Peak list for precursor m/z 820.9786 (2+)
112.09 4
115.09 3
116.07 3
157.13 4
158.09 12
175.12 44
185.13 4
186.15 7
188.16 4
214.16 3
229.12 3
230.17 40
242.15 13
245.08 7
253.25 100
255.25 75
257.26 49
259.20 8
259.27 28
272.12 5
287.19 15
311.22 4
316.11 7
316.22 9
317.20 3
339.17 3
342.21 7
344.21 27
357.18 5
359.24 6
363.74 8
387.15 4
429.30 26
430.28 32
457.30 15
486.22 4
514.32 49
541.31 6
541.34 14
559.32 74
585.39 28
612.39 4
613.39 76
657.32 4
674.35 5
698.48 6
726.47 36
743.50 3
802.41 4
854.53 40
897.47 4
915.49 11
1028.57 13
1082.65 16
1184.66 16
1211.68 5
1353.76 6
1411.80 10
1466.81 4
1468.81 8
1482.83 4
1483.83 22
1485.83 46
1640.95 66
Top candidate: [+229.1629]-GGIGVIQIDEAALR
Confidence in the match: 0.99
Precursor mass error: -2.0 ppm
Intensity explained: 65%
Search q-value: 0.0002
Measured neutral mass: 1639.943 Da
Peak annotations:
- 112.09: imm(R-NH3)
- 157.13: internal AL-CO
- 158.09: y(1)-NH3
- 175.12: y(1)
- 185.13: internal AL
- 214.16: internal IQ-CO
- 229.12: internal ID
- 230.17: intact tag
- 242.15: internal IQ
- 245.08: internal DE
- 259.20: a(1)
- 272.12: internal EAA
- 287.19: b(1)
- 316.11: internal DEA
- 316.22: a(2)
- 342.21: y(3)-NH3
- 344.21: b(2)
- 357.18: internal QID
- 359.24: y(3)
- 387.15: internal DEAA
- 429.30: a(3)
- 430.28: y(4)
- 457.30: b(3)
- 486.22: internal QIDE
- 514.32: b(4)
- 541.31: y(5)-H2O
- 559.32: y(5)
- 585.39: a(5)
- 613.39: b(5)
- 657.32: y(6)-NH3
- 674.35: y(6)
- 698.48: a(6)
- 726.47: b(6)
- 854.53: b(7)
- 897.47: y(8)-H2O
- 915.49: y(8)
- 1028.57: y(9)
- 1082.65: b(9)
- 1184.66: y(11)
- 1211.68: b(10)
- 1353.76: b(12)
- 1640.95: parent

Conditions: The sample under study is from Lathyrus oleraceus subsp. oleraceus. Digestion protease: trypsin. Instrument used: Q Exactive.